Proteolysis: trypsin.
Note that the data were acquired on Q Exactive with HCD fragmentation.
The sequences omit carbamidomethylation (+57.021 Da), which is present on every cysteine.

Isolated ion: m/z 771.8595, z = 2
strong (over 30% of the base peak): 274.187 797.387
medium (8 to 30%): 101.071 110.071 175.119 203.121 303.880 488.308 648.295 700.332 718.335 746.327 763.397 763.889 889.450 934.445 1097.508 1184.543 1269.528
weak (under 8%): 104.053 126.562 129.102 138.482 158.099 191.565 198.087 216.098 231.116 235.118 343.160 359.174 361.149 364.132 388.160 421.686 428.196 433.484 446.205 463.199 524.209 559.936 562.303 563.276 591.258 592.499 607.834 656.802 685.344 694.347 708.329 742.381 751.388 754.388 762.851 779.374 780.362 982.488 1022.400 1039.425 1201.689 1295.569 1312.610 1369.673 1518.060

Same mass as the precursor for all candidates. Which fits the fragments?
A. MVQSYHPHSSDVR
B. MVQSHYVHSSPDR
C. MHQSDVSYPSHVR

Chosen: A (MVQSYHPHSSDVR).

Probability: 99%
Explained peaks: {"imm(Q)": 101.071, "imm(M)": 104.053, "imm(H)": 110.071, "y1": 175.119, "internal QS-H2O": 198.087, "a2": 203.121, "internal QS": 216.098, "b2": 231.116, "internal HP": 235.118, "y2": 274.187, "b3": 359.174, "internal SYH": 388.160, "b4-H2O": 428.196, "b4": 446.205, "internal PHSSD": 524.209, "y5": 563.276, "b5-H2O": 591.258, "y11-NH3++": 648.295, "y11++": 656.802, "y6": 700.332, "a6": 718.335, "b6": 746.327, "precursor-H2O++": 762.851, "y7-H2O": 779.374, "y7-NH3": 780.362, "y7": 797.387, "y8": 934.445, "y9": 1097.508, "y10": 1184.543, "b11": 1269.528, "y11-NH3": 1295.569, "y11": 1312.610}